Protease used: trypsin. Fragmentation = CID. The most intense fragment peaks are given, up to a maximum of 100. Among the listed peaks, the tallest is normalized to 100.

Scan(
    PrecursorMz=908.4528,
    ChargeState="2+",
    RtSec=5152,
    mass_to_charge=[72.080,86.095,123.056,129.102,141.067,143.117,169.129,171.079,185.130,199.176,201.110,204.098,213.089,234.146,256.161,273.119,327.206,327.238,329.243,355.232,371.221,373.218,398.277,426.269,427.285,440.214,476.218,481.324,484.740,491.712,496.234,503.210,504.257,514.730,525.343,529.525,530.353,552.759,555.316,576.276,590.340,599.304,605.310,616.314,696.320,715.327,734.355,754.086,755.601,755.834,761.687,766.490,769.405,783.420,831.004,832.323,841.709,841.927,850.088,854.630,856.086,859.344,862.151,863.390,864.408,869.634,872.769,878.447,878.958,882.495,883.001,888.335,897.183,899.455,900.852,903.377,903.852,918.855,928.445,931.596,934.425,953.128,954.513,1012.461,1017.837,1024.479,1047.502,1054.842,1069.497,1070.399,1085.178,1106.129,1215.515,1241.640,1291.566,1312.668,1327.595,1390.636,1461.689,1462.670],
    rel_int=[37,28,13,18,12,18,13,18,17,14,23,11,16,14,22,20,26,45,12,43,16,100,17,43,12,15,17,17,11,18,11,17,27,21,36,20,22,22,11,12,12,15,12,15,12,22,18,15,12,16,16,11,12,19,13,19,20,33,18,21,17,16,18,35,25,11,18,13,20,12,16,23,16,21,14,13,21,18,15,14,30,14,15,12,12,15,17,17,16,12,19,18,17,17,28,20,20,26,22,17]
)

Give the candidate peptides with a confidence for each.
ALAVAVEDIAEETMPTR
Reliability: fairly high, 90%
Alternative assignments: none in contention

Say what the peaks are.
V immonium at 72.080, L/I immonium at 86.095, b2 at 185.130, b3 at 256.161, a4 at 327.238, b4 at 355.232, y3 at 373.218, a5 at 398.277, b5 at 426.269, y4 at 504.257, b6 at 525.343, y5 at 605.310, y6 at 734.355, b8 at 769.405, y7 at 863.390, b9 at 882.495, parent-H2O^2+ at 899.455, y8 at 934.425, y9 at 1047.502, y11 at 1291.566, b13 at 1312.668, y12 at 1390.636, y13 at 1461.689